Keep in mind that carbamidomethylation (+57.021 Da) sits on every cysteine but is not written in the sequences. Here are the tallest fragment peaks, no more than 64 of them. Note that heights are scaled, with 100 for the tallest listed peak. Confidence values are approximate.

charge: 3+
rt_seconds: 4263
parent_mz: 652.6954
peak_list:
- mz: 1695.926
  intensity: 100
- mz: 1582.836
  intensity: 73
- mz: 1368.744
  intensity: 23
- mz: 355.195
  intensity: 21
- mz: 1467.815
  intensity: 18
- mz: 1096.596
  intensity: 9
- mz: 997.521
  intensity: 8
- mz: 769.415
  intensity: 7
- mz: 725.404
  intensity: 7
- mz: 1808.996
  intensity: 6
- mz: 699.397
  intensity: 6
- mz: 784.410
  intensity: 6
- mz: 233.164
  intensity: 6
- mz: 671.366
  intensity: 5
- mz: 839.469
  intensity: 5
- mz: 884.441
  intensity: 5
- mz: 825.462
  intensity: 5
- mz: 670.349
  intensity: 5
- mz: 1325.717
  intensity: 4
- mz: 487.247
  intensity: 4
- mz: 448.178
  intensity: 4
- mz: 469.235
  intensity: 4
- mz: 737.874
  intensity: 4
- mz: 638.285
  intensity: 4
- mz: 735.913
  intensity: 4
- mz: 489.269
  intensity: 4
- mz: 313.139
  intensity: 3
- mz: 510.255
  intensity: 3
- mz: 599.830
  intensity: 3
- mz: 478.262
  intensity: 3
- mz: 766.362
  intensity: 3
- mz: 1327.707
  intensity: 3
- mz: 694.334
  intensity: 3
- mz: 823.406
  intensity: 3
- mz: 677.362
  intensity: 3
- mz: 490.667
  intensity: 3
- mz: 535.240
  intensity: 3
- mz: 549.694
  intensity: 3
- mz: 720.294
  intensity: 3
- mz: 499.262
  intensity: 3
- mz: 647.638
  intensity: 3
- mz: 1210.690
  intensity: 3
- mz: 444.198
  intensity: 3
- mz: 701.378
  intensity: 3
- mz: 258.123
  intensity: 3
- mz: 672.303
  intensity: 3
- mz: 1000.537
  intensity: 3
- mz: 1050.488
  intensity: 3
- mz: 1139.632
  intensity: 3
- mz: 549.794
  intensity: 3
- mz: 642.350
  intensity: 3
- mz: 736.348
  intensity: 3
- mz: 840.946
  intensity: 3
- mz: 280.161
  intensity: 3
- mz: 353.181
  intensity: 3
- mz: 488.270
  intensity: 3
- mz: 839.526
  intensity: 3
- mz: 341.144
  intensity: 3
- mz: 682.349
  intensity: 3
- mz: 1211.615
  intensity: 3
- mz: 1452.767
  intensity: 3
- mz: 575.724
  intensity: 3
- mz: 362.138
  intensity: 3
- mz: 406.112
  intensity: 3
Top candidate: FILDVSERPTVVLDQPK - fairly confident, 90%
Mods: none | Formula: C89H146N22O27 | Matched intensity: 62% | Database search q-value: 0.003 | Observed mass: 1955.064 Da | Order not shown by the fragments: S6-V11, V12-L13, D14-K17
Marked peaks: y4 at 487.247, y6 at 699.397, y12 at 1368.744, y13 at 1467.815, y14 at 1582.836, y15 at 1695.926, y16 at 1808.996, b4 at 489.269, y3-NH3 at 355.195, y4-H2O at 469.235, y13-H2O++ at 725.404, y15-H2O++ at 839.469, b14-NH3++ at 784.410, a2 at 233.164, internal DQP at 341.144

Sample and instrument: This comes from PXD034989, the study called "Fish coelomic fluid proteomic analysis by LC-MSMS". Protease: trypsin. Instrument | timsTOF Pro.